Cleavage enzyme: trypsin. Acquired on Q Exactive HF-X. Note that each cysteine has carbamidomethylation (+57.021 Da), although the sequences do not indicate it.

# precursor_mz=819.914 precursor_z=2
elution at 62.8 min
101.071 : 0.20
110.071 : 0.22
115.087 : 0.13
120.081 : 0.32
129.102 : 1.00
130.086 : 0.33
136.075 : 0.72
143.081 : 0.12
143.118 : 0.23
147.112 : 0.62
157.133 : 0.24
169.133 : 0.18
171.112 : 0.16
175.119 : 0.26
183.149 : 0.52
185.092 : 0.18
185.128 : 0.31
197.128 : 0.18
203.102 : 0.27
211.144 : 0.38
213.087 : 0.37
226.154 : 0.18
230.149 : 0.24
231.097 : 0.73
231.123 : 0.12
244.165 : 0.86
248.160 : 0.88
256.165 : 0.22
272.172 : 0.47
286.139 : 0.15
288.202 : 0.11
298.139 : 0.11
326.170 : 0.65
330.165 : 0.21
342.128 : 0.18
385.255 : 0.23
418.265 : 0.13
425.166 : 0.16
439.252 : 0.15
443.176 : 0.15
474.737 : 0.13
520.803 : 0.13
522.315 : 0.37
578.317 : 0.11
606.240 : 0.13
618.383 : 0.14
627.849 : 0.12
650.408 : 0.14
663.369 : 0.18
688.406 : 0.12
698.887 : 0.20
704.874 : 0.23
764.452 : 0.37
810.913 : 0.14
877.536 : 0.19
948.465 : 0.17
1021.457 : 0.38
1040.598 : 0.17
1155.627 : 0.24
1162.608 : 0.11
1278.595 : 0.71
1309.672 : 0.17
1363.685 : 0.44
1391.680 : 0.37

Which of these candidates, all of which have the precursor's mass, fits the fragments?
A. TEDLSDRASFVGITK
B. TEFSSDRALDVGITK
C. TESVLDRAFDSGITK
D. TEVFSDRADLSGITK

It's D: TEVFSDRADLSGITK. Matched b and y ions per candidate: 7 for A, 7 for B, 7 for C and 12 for D.

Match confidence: 90%
Fragment ions: {"immonium F": 120.08, "y1-H2O": 129.10, "y1-NH3": 130.09, "y1": 147.11, "a2": 203.10, "b2-H2O": 213.09, "y2-H2O": 230.15, "b2": 231.10, "y2": 248.16, "b3": 330.17, "y4": 418.27, "y6": 618.38, "y13 2+": 704.87, "precursor-H2O 2+": 810.91, "b9": 1021.46, "y11": 1162.61, "b12": 1278.60, "y12": 1309.67, "a13": 1363.69, "b13": 1391.68}